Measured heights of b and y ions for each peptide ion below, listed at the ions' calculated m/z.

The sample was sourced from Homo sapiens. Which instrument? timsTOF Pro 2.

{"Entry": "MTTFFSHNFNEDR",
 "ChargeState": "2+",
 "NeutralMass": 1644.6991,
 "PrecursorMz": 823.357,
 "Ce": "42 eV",
 "data": [[481.212, 610, "b4"], [680.300, 841, "y5"], [794.343, 200, "y6"], [852.371, 999, "b7"], [931.402, 536, "y7"], [1018.434, 347, "y8"], [1165.502, 579, "y9"]]}

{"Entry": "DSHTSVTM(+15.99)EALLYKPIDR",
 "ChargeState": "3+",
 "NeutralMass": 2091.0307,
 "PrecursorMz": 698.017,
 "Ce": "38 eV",
 "data": [[340.125, 595, "b3"], [441.173, 662, "b4"], [500.283, 741, "y4"], [502.703, 819, "b9^2"], [509.308, 999, "y8^2"], [538.222, 920, "b10^2"], [627.273, 808, "b6"], [628.378, 640, "y5"], [682.866, 977, "y11^2"], [728.321, 550, "b7"], [733.390, 382, "y12^2"], [782.924, 685, "y13^2"], [791.441, 763, "y6"], [826.440, 797, "y14^2"], [875.356, 651, "b8"], [876.964, 640, "y15^2"], [904.525, 517, "y7"], [959.467, 517, "b17^2"], [1004.399, 483, "b9"], [1017.609, 337, "y8"], [1075.436, 685, "b10"], [1188.520, 640, "b11"], [1217.689, 629, "y10"], [1301.604, 618, "b12"]]}

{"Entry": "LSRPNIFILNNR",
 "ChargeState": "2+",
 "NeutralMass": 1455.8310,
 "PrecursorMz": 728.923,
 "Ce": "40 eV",
 "data": [[357.224, 999, "b3"], [516.289, 939, "y4"], [629.373, 495, "y5"], [681.404, 415, "b6"], [776.441, 504, "y6"], [828.473, 356, "b7"], [889.525, 583, "y7"], [941.557, 574, "b8"], [1100.621, 880, "y9"], [1168.684, 534, "b10"], [1282.727, 979, "b11"]]}

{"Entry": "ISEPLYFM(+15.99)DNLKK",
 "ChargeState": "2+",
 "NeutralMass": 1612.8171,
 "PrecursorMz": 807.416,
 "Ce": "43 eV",
 "data": [[388.292, 861, "y3"], [427.219, 537, "b4"], [502.335, 724, "y4"], [540.303, 961, "b5"], [617.362, 112, "y5"], [703.366, 849, "b6"], [764.397, 500, "y6"], [911.466, 999, "y7"], [1074.529, 937, "y8"], [1187.613, 662, "y9"], [1284.666, 861, "y10"], [1413.708, 674, "y11"], [1467.719, 749, "b12"], [1500.740, 762, "y12"]]}

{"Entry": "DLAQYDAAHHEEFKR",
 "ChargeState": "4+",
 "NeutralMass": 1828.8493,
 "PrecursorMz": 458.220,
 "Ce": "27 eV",
 "data": [[229.118, 485, "b2"], [423.217, 526, "y6^2"], [450.282, 374, "y3"], [491.746, 549, "y7^2"], [493.222, 999, "b9^2"], [527.265, 777, "y8^2"], [562.783, 520, "y9^2"], [579.325, 368, "y4"], [591.277, 339, "b5"], [620.297, 579, "y10^2"], [701.829, 847, "y11^2"], [706.304, 526, "b6"], [708.367, 356, "y5"], [765.858, 532, "y12^2"], [845.426, 701, "y6"], [982.485, 689, "y7"], [1053.522, 269, "y8"]]}

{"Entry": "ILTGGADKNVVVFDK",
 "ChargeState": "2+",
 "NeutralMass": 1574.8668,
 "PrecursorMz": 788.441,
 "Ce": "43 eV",
 "data": [[262.140, 510, "y2"], [328.223, 489, "b3"], [409.208, 999, "y3"], [508.277, 568, "y4"], [607.345, 633, "y5"], [628.330, 395, "b7"], [706.413, 446, "y6"], [756.425, 381, "b8"], [820.456, 719, "y7"], [870.468, 352, "b9"], [948.551, 309, "y8"], [969.536, 65, "b10"], [1063.578, 783, "y9"], [1068.605, 525, "b11"], [1134.615, 359, "y10"], [1167.673, 783, "b12"], [1191.637, 259, "y11"], [1248.658, 316, "y12"], [1314.742, 776, "b13"], [1349.706, 381, "y13"], [1429.769, 251, "b14"]]}

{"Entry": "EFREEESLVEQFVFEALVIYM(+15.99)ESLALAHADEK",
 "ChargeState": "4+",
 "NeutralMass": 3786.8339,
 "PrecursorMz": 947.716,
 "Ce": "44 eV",
 "data": [[462.219, 546, "y4"], [783.400, 893, "y7"], [854.437, 773, "y8"], [907.379, 972, "b7"], [1010.009, 799, "y18^2"], [1020.463, 799, "b8"], [1083.543, 999, "y19^2"], [1119.532, 693, "b9"], [1330.631, 719, "y12"]]}

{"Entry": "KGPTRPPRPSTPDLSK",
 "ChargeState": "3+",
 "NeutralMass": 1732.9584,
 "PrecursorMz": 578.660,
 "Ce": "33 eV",
 "data": [[234.145, 187, "y2"], [347.229, 212, "y3"], [445.770, 377, "b8^2"], [462.256, 260, "y4"], [540.325, 241, "b5"], [559.309, 234, "y5"], [694.376, 999, "b13^2"], [750.918, 344, "b14^2"], [794.434, 300, "b15^2"], [803.439, 157, "y15^2"], [844.441, 187, "y8"]]}

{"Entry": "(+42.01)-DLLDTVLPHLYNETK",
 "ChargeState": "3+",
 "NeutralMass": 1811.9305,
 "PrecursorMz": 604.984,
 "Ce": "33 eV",
 "data": [[377.203, 656, "y3"], [452.730, 780, "y7^2"], [501.256, 882, "y8^2"], [557.798, 518, "y9^2"], [607.332, 605, "y10^2"], [657.856, 583, "y11^2"], [715.370, 984, "y12^2"], [767.393, 445, "y6"], [771.912, 999, "y13^2"], [904.452, 197, "y7"], [1001.505, 408, "y8"], [1114.589, 343, "y9"], [1213.658, 292, "y10"]]}

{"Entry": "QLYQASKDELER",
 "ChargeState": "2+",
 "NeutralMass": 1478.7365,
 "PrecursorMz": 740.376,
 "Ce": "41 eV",
 "data": [[242.150, 395, "b2"], [405.213, 653, "b3"], [533.272, 717, "b4"], [546.288, 491, "y4"], [661.315, 564, "y5"], [789.410, 338, "y6"], [876.442, 822, "y7"], [934.463, 185, "b8"], [947.479, 459, "y8"], [1075.538, 999, "y9"], [1238.601, 435, "y10"]]}

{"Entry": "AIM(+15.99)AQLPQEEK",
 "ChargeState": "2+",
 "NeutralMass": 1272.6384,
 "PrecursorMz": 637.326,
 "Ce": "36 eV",
 "data": [[531.260, 756, "b5"], [533.257, 594, "y4"], [630.309, 360, "y5"], [644.344, 351, "b6"], [743.393, 450, "y6"], [869.455, 639, "b8"], [871.452, 522, "y7"], [942.489, 999, "y8"], [1089.525, 369, "y9"]]}